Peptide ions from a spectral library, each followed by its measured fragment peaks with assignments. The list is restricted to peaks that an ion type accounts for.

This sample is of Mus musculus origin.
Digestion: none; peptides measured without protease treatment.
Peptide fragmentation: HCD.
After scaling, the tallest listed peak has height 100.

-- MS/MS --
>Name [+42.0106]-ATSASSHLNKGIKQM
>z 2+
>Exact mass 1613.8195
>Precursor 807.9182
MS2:
110.0719 : 22 immonium H
197.0925 : 26 b2-H2O
215.1031 : 35 b2
260.1069 : 95 y2-H2O
261.0909 : 67 y2-NH3
278.1175 : 58 y2
284.1246 : 100 b3-H2O
302.1352 : 26 b3
355.1618 : 80 b4-H2O
373.1725 : 34 b4
406.2127 : 96 y3
442.1938 : 20 b5-H2O
529.2263 : 16 b6-H2O
548.7740 : 17 b11 2+
576.3186 : 25 y5
621.8358 : 18 y11 2+
656.3014 : 17 a7
666.2855 : 29 b7-H2O
669.3635 : 50 b13 2+
684.2963 : 38 b7
700.8709 : 17 y13 2+
704.4137 : 20 y6
724.3878 : 69 b14-H2O 2+
733.3927 : 89 b14 2+
751.3955 : 17 y14 2+
797.3802 : 38 b8
798.9140 : 33 prec-H2O 2+
799.4075 : 64 prec-NH3 2+
818.4568 : 28 y7
911.4238 : 23 b9
931.5414 : 24 y8
1039.5190 : 26 b10
1068.6005 : 20 y9
1096.5376 : 17 b11
1155.6333 : 15 y10
1209.6251 : 70 b12
1242.6653 : 25 y11
1337.7214 : 23 b13
Estimated probability: 0.99

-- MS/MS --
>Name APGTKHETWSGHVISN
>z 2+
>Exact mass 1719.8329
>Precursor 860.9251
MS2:
110.0719 : 20 immonium H
133.0612 : 6 y1
141.1026 : 10 a2
145.0612 : 5 internal SG
169.0975 : 8 b2
201.1239 : 5 internal IS
208.1085 : 5 b3-H2O
220.0933 : 16 y2
294.1566 : 6 internal GHV
309.1562 : 6 b4-H2O
327.1669 : 12 b4
333.1775 : 5 y3
381.1888 : 5 internal SGHV
384.2250 : 5 internal PGTK
455.2622 : 11 b5
569.3056 : 5 y5
574.3112 : 8 b6-H2O
626.3271 : 5 y6
636.3009 : 14 b12-H2O 2+
645.3059 : 80 b12 2+
685.8351 : 20 b13-H2O 2+
694.8404 : 100 b13 2+
713.3589 : 6 y7
721.3643 : 7 b7
742.3774 : 12 b14-H2O 2+
751.3825 : 54 b14 2+
776.8820 : 8 y14 2+
785.8933 : 16 b15-H2O 2+
794.8986 : 21 b15 2+
825.4061 : 6 y15 2+
851.9199 : 19 prec-H2O 2+
852.4145 : 33 prec-NH3 2+
1008.4926 : 7 b9
1152.5452 : 8 b11
1266.5895 : 9 y11
1289.6042 : 5 b12
Estimated probability: 0.99

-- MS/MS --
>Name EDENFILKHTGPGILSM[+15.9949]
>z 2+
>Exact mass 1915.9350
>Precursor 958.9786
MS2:
102.0552 : 26 a1
120.0808 : 52 immonium F
166.0535 : 63 y1
245.0772 : 28 b2
253.0856 : 96 y2
366.1699 : 87 y3
470.1527 : 24 b4-H2O
488.1630 : 21 b4
607.2368 : 21 a5
617.2211 : 42 b5-H2O
633.3286 : 42 y6
635.2318 : 55 b5
690.3499 : 29 y7
748.3156 : 28 b6
776.3951 : 34 b14 2+
791.3974 : 20 y8
828.4329 : 24 y15-NH3 2+
832.9375 : 42 b15 2+
836.9417 : 21 y15 2+
867.4471 : 23 b16-H2O 2+
876.4522 : 22 b16 2+
926.9770 : 81 prec-CH4SO 2+
928.4567 : 30 y9
949.9710 : 100 prec-H2O 2+
1056.5507 : 33 y10
1105.6390 : 19 y11-CH4SO
1108.5439 : 36 b9-H2O
1169.6367 : 48 y11
1282.7207 : 25 y12
1551.7827 : 24 b14
Estimated probability: 0.99